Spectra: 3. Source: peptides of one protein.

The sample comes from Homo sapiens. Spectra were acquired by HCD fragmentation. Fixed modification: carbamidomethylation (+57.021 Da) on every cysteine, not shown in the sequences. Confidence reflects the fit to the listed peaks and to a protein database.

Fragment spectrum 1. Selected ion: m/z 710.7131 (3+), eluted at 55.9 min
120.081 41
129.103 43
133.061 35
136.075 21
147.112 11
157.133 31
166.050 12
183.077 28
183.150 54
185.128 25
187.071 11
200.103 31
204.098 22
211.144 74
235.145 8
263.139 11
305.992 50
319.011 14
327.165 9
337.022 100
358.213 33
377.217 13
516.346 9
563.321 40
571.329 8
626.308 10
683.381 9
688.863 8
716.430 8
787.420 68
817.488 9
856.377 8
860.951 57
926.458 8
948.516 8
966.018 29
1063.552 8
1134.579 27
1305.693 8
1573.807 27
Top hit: AQPLFPTAGLADMTAELQKK
Confidence: high, 99%
Explained peaks:
120.081 41 F immonium
129.103 43 y1-H2O
133.061 35 unassigned
136.075 21 unassigned
147.112 11 y1
157.133 31 unassigned
166.050 12 unassigned
183.077 28 b2-NH3
183.150 54 unassigned
185.128 25 unassigned
187.071 11 unassigned
200.103 31 b2
204.098 22 unassigned
211.144 74 unassigned
235.145 8 unassigned
263.139 11 unassigned
305.992 50 unassigned
319.011 14 unassigned
327.165 9 internal PTAG
337.022 100 unassigned
358.213 33 internal PLF
377.217 13 unassigned
516.346 9 y4
563.321 40 unassigned
571.329 8 unassigned
626.308 10 unassigned
683.381 9 unassigned
688.863 8 unassigned
716.430 8 y6
787.420 68 y15++
817.488 9 y7
856.377 8 unassigned
860.951 57 y16++
926.458 8 unassigned
948.516 8 y8
966.018 29 y18++
1063.552 8 y9
1134.579 27 y10
1305.693 8 unassigned
1573.807 27 y15

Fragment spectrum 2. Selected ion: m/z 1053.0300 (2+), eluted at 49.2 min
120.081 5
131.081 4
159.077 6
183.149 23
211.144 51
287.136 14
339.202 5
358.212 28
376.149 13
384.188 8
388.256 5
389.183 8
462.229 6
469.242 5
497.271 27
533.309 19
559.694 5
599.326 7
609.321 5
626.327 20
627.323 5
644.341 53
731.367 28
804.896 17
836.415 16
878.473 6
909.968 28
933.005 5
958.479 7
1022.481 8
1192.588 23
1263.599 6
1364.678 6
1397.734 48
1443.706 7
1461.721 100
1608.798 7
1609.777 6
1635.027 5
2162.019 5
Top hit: SAQPLFPTAGLADM[Oxidation]TAELQK
Confidence: high, 99%
Explained peaks:
120.081 5 F immonium
131.081 4 a2
159.077 6 b2
183.149 23 internal PL-CO
211.144 51 internal PL
287.136 14 b3
339.202 5 internal QPL
358.212 28 internal PLF
376.149 13 unassigned
384.188 8 b4
388.256 5 y3
389.183 8 unassigned
462.229 6 unassigned
469.242 5 unassigned
497.271 27 b5
533.309 19 unassigned
559.694 5 unassigned
599.326 7 unassigned
609.321 5 unassigned
626.327 20 b6-H2O
627.323 5 unassigned
644.341 53 b6
731.367 28 y14++
804.896 17 y15++
836.415 16 y7
878.473 6 unassigned
909.968 28 y17++
933.005 5 unassigned
958.479 7 y9-CH4SO
1022.481 8 y9
1192.588 23 y11
1263.599 6 unassigned
1364.678 6 y13
1397.734 48 y14-CH4SO
1443.706 7 y14-H2O
1461.721 100 y14
1608.798 7 y15
1609.777 6 unassigned
1635.027 5 unassigned
2162.019 5 unassigned

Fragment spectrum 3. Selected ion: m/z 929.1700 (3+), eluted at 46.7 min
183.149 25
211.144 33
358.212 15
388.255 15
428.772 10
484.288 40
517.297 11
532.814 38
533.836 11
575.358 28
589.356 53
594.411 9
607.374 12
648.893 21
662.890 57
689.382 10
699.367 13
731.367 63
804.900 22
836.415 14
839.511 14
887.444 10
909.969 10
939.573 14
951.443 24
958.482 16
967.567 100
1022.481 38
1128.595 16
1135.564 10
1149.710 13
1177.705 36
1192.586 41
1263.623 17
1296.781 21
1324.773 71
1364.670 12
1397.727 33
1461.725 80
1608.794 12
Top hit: RKLPVSSAQPLFPTAGLADM[Oxidation]TAELQK
Confidence: high, 99%
Explained peaks:
183.149 25 internal LP-CO
211.144 33 internal LP
358.212 15 internal PLF
388.255 15 y3
428.772 10 unassigned
484.288 40 b9++
517.297 11 y4
532.814 38 b10++
533.836 11 unassigned
575.358 28 unassigned
589.356 53 b11++
594.411 9 b5
607.374 12 unassigned
648.893 21 unassigned
662.890 57 b12++
689.382 10 y6
699.367 13 y14-CH4SO++
731.367 63 y14++
804.900 22 y15++
836.415 14 y7
839.511 14 b8
887.444 10 y8-CH4SO
909.969 10 y17++
939.573 14 a9
951.443 24 y8
958.482 16 y9-CH4SO
967.567 100 b9
1022.481 38 y9
1128.595 16 y11-CH4SO
1135.564 10 y10
1149.710 13 a11
1177.705 36 b11
1192.586 41 y11
1263.623 17 y12
1296.781 21 a12
1324.773 71 b12
1364.670 12 y13
1397.727 33 y14-CH4SO
1461.725 80 y14
1608.794 12 y15

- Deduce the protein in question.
  Signal-transducing adaptor protein 2 (STAP2, Q9UGK3).

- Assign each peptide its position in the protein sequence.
  RKLPVSSAQPLFPTAGLADMTAELQK (368-393), SAQPLFPTAGLADMTAELQK (374-393), AQPLFPTAGLADMTAELQKK (375-394).

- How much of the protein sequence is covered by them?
  27 of the 403 residues, or 7%.